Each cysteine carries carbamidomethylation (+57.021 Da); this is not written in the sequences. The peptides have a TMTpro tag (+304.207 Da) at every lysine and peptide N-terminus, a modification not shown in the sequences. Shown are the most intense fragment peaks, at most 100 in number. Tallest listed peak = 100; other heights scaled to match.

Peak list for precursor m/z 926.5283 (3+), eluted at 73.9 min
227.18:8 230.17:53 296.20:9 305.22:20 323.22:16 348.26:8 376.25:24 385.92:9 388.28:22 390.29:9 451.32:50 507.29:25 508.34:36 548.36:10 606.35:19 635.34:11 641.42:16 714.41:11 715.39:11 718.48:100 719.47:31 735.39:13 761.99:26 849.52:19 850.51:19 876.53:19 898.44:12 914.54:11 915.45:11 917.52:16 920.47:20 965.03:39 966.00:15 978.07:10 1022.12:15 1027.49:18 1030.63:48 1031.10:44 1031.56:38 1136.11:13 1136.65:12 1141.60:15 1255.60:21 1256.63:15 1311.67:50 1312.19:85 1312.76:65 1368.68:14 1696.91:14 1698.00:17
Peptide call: AMVEYEIDLQKMPLGK (almost certain, 99%)
Elemental formula: C107[13C]21H212N22[15N]6O34S2 | Theoretical neutral mass: 2776.5689 Da | Precursor mass error: -2.1 ppm | Share of listed intensity explained: 35% | Measured neutral mass: 2776.563 Da
Peak labels:
y4: 718.48
y1: 451.32
b11++: 965.03
y2: 508.34
y8++: 761.99
b2: 507.29
b1: 376.25
b8: 1255.60
y5: 849.52
b3: 606.35
b6: 1027.49
y6++: 641.42
b9: 1368.68
b4: 735.39
a1: 348.26

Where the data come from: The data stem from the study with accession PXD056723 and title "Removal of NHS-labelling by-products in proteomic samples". Organisms in this study: Homo sapiens and Bos taurus. Experimental condition: strain: Expi293; material: cell line tryptic peptides; treatment: Tris quench. Digest: trypsin. The fragmentation method was HCD, and the measurements were made on Orbitrap Ascend.